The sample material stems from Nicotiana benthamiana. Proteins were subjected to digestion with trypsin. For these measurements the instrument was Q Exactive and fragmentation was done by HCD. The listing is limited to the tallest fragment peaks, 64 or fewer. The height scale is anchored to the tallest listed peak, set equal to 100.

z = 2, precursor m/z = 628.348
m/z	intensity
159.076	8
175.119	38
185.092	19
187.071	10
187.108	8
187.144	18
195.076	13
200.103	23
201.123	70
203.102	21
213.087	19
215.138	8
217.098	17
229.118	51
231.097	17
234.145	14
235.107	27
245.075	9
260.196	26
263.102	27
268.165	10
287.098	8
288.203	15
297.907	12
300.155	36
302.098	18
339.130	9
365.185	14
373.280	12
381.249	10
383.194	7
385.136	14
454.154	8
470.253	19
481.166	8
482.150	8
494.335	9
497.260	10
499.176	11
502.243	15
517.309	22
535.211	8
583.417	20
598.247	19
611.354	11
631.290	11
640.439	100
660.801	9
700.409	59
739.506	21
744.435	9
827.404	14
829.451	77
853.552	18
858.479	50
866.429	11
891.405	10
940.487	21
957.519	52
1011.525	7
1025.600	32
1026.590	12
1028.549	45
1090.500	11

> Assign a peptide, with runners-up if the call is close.
ETGDNVGPLLLK, confident

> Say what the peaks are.
203.102 = a2 | 213.087 = b2-H2O | 231.097 = b2 | 260.196 = y2 | 268.165 = internal-GPL | 287.098 = internal-GDN | 373.280 = y3 | 381.249 = internal-GPLL | 385.136 = b4-H2O | 499.176 = b5-H2O | 583.417 = y5 | 598.247 = b6-H2O | 640.439 = y6 | 739.506 = y7 | 853.552 = y8 | 1025.600 = y10
Further peaks fit a co-eluting peptide: ADLVNNLGTIAR, charge 2, m/z 628.86; its peaks: 175.119 = y1 | 187.071 = b2 | 300.155 = b3 | 517.309 = y5 | 744.435 = y7 | 858.479 = y8